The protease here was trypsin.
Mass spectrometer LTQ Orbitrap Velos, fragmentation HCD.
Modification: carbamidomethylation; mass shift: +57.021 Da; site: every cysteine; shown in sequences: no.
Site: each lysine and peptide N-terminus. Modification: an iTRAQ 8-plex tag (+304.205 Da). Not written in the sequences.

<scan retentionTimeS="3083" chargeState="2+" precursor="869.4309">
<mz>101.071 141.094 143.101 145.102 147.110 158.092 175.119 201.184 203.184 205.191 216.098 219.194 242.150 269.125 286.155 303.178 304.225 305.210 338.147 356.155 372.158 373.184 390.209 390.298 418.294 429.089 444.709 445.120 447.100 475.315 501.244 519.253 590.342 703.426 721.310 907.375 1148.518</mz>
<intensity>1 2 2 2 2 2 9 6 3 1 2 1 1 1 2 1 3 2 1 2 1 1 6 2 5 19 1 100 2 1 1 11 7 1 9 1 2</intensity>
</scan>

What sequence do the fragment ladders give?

From precursor m/z 869.4309 and charge 2+, the neutral mass comes to 1736.847 Da.

y ions, from the C-terminus, starting at water plus a proton (19.018):
y1 175.119: +156.101 = R
y2 303.178: +128.059 = Q
y3 390.209: +87.031 = S
y4 519.253: +129.044 = E
y6 721.310: +202.057 = a gap consistent with D + S
y(n) 907.375: +186.065 = a gap consistent with W, or A + D, or E + G
y(n) 1148.518: +241.143 = a gap consistent with L/I + Q
Last y -> MH+ (whole peptide): 589.34 = a gap consistent with E + R, or V + W, after taking off the terminal +304.21

For the b series, read from the N-terminus and start from a proton (1.007):
b1 418.294: +417.287 = L/I with the terminal +304.21
b2 475.315: +57.021 = G
b3 590.342: +115.027 = D
b4 703.426: +113.084 = L/I

The complement of y 907.375 lies 128.06 from b 703.426: Q

So far the sequence reads LGDLQ(186.065 Da)(202.057 Da)ESQR, with masses in place of the unread parts. L = Leu or Ile.

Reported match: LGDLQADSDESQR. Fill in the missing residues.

AD weighs 186.064, for the gap of 186.065.
SD weighs 202.059, for the gap of 202.057.
The peptide's calculated mass is 1736.848 Da.

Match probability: 99%
Fragment annotation: 101.071 is immonium Q; 158.092 is y1-NH3; 175.119 is y1; 286.155 is y2-NH3; 303.178 is y2; 305.210 is cleaved tag; 373.184 is y3-NH3; 390.209 is y3; 390.298 is a1; 418.294 is b1; 475.315 is b2; 501.244 is y4-H2O; 519.253 is y4; 590.342 is b3; 703.426 is b4; 721.310 is y6; 907.375 is y8; 1148.518 is y10